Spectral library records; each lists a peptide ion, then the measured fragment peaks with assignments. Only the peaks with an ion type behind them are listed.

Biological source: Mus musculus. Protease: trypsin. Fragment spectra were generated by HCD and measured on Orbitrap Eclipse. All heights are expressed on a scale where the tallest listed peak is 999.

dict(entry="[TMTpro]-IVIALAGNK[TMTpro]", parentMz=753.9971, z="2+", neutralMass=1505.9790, peak_list={305.215: (387, "tag ion"), 390.304: (396, "a1"), 418.299: (999, "b1"), 451.320: (264, "y1"), 489.372: (54, "a2"), 517.367: (778, "b2"), 565.363: (131, "y2"), 602.456: (74, "a3"), 622.384: (537, "y3"), 630.451: (619, "b3"), 693.422: (520, "y4"), 701.488: (688, "b4"), 745.485: (54, "prec-NH3^2"), 786.577: (61, "a5"), 806.506: (348, "y5"), 814.572: (463, "b5"), 877.543: (480, "y6"), 885.609: (283, "b6"), 942.631: (103, "b7"), 990.627: (313, "y7"), 1056.674: (74, "b8"), 1089.695: (358, "y8")})
Match probability: 0.99

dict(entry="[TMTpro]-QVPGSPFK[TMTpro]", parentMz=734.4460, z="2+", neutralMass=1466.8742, peak_list={305.215: (232, "tag ion"), 405.279: (136, "a1"), 433.273: (999, "b1"), 451.320: (548, "y1"), 504.347: (220, "a2"), 532.341: (606, "b2"), 598.389: (119, "y2"), 695.441: (419, "y3"), 773.447: (132, "b5"), 936.547: (463, "y6")})
Match probability: 0.99

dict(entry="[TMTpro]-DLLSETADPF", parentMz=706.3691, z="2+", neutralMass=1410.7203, peak_list={120.081: (70, "immonium F"), 166.087: (39, "y1"), 185.092: (65, "internal DP-CO"), 213.087: (66, "internal DP"), 263.139: (999, "y2"), 288.119: (48, "internal TAD"), 305.215: (48, "tag ion"), 378.166: (61, "y3"), 420.242: (264, "b1"), 505.331: (64, "a2"), 533.326: (335, "b2"), 618.416: (70, "a3"), 646.410: (406, "b3"), 715.432: (109, "b4-H2O"), 733.443: (186, "b4"), 834.490: (52, "a5"), 844.475: (71, "b5-H2O"), 862.485: (207, "b5"), 945.522: (88, "b6-H2O"), 963.532: (98, "b6"), 1016.560: (48, "b7-H2O"), 1034.572: (47, "b7"), 1149.597: (326, "b8")})
Match probability: 0.99

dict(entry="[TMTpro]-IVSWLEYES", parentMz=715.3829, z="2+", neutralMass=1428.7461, peak_list={136.076: (940, "immonium Y"), 159.092: (397, "immonium W"), 217.082: (301, "y2-H2O"), 243.134: (112, "internal LE"), 246.124: (36, "internal SW-CO"), 256.108: (35, "internal SW-H2O"), 265.118: (373, "internal EY-CO"), 274.119: (53, "internal SW"), 275.103: (40, "internal EY-H2O"), 293.114: (177, "internal EY"), 305.215: (113, "tag ion"), 380.146: (63, "y3-H2O"), 390.304: (246, "a1"), 418.299: (695, "b1"), 489.373: (39, "a2"), 517.367: (654, "b2"), 576.404: (42, "a3"), 586.389: (354, "b3-H2O"), 604.399: (999, "b3"), 762.484: (379, "a4"), 772.468: (425, "b4-H2O"), 790.479: (787, "b4"), 875.568: (72, "a5"), 903.562: (348, "b5"), 1004.609: (56, "a6"), 1032.605: (347, "b6")})
Match probability: 0.99